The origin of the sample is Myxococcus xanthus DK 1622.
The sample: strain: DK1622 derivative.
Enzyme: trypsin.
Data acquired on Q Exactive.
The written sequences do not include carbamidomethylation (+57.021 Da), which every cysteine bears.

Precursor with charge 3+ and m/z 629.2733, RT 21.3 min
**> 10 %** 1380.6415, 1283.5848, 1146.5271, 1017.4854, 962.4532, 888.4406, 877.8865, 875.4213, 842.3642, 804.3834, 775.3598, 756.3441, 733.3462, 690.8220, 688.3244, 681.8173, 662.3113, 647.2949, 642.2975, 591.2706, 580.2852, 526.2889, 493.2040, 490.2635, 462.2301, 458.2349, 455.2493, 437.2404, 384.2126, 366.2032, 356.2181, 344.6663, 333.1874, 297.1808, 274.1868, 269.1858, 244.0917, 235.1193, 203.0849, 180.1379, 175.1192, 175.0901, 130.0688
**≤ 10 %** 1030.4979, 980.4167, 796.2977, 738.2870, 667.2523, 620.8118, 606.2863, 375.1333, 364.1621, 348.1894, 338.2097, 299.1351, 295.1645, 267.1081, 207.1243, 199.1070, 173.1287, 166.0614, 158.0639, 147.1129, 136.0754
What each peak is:
ion	m/z
y1 +R	175.1192
y3 +AS	333.1874
y4 +E	462.2301
y5 +E	591.2706
y6 +P	688.3244
y6++	344.6663
y7 +S	775.3598
y8 +L	888.4406
y9 +E	1017.4854
y10 +E	1146.5271
y11 +H	1283.5848
y11++	642.2975
y12 +P	1380.6415
y12++	690.8220
y13++ +M	756.3441
y15++ +GD	842.3642
y16++ +A	877.8865
b2 +MA	203.0849
b4 +GD	375.1333
y12-H2O++	681.8173
a2	175.0901
int(PH-CO)	207.1243
int(PH)	235.1193
int(AGD)	244.0917
int(HE)	267.1081
int(PHE)	364.1621
int(PHEE)	493.2040
int(PHEEL)	606.2863
Top hit: MAGDMPHEELSPEEASR
Match probability: 99%
Molecular formula: C76H120N22O30S2 | Calculated monoisotopic mass: 1884.7982 Da | Mass error: -0.1 ppm | Backbone bonds with an ion: 14 of 16 | Source protein: Peptidase, M50A (S2P protease) subfamily (MXAN_2557, Q1D997) | Position in protein: 80-96 | Neutral mass: 1884.798 Da